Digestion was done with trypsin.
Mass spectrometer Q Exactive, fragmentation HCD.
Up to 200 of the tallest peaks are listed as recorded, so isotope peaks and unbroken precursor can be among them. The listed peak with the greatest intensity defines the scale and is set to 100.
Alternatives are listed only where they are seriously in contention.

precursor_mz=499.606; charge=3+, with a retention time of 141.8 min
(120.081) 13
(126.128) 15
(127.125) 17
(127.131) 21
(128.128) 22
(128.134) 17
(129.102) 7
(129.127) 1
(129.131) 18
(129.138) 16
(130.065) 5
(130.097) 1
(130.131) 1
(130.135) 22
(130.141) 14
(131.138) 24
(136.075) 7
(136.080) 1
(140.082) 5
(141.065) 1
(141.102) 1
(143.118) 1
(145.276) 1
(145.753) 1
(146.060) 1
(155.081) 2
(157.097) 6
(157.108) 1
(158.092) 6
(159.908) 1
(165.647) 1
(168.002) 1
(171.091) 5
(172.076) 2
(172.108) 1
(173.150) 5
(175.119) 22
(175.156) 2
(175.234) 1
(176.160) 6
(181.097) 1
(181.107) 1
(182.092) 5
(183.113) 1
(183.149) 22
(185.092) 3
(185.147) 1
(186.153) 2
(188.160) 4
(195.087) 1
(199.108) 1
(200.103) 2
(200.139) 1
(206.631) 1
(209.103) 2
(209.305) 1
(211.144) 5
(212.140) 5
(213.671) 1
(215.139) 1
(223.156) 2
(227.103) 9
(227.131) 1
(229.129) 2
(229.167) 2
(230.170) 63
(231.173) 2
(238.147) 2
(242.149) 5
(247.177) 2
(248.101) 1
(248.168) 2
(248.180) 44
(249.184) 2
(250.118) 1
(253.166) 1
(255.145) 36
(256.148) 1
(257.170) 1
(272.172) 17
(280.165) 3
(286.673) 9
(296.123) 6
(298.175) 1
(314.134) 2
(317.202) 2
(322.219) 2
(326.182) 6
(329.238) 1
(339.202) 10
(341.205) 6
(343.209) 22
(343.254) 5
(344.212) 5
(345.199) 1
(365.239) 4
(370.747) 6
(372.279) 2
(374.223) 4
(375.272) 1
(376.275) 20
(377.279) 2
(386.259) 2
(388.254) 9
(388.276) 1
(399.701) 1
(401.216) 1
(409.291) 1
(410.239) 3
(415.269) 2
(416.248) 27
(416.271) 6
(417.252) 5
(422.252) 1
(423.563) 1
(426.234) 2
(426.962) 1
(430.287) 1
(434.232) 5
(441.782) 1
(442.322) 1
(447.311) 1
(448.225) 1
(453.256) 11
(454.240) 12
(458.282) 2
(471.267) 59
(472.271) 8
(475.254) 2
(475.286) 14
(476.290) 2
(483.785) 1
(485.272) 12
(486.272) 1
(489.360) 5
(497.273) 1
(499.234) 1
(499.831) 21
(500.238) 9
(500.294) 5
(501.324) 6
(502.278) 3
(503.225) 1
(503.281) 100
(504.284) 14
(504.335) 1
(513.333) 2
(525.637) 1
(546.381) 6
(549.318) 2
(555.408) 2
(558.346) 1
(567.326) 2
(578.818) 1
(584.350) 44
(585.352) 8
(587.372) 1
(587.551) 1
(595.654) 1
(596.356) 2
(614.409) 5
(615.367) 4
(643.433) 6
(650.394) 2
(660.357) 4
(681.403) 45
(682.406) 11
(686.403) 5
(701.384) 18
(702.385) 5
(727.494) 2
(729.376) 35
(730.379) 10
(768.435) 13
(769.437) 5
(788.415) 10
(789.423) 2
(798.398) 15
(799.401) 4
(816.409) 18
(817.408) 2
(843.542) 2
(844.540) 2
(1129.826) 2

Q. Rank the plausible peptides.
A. (+229.16)-WSPESPLQAPR
Confidence: near certain
Also possible: none found

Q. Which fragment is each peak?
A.
reporter 126.128
reporter 127.125
reporter 127.131
reporter 128.128
reporter 128.134
reporter 129.127
reporter 129.131
reporter 129.138
reporter 130.131
reporter 130.135
reporter 130.141
reporter 131.138
SP-CO internal 157.097
y1-H2O 157.108
y1-NH3 158.092
y3++ 172.108
y1 175.119
PL-CO internal 183.149
SP internal 185.092
PE-CO internal 199.108
QA internal 200.103
PL internal 211.144
PE internal 227.103
cleaved tag 230.170
cleaved tag M+1 231.173
LQ internal 242.149
y2-NH3 255.145
y2-NH3 M+1 256.148
y2 272.172
SPL-H2O internal 280.165
SPE-H2O internal 296.123
SPL internal 298.175
SPE internal 314.134
y3-NH3 326.182
PLQ internal 339.202
y6++ 341.205
y3 343.209
y3 M+1 344.212
a1 388.254
PLQA internal 410.239
b1 416.248
b1 M+1 417.252
SPLQ internal 426.234
y4-H2O 453.256
y4-NH3 454.240
y4 471.267
y4 M+1 472.271
a2 475.286
a2 M+1 476.290
b2-H2O 485.272
b2-H2O M+1 486.272
b2 503.281
b2 M+1 504.284
y5-NH3 567.326
y5 584.350
y5 M+1 585.352
y6 681.403
y6 M+1 682.406
a4 701.384
a4 M+1 702.385
b4 729.376
b4 M+1 730.379
y7 768.435
y7 M+1 769.437
a5 788.415
a5 M+1 789.423
b5-H2O 798.398
b5-H2O M+1 799.401
b5 816.409
b5 M+1 817.408

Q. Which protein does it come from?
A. Procollagen galactosyltransferase 1 (COLGALT1, Q8NBJ5), residues 43 to 53.

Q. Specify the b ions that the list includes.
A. b1, b2, b4 and b5.

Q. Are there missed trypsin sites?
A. It has none.

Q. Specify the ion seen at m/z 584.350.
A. m/z 584.350 is identified as y5, representing the last 5 residues (LQAPR), charge 1+.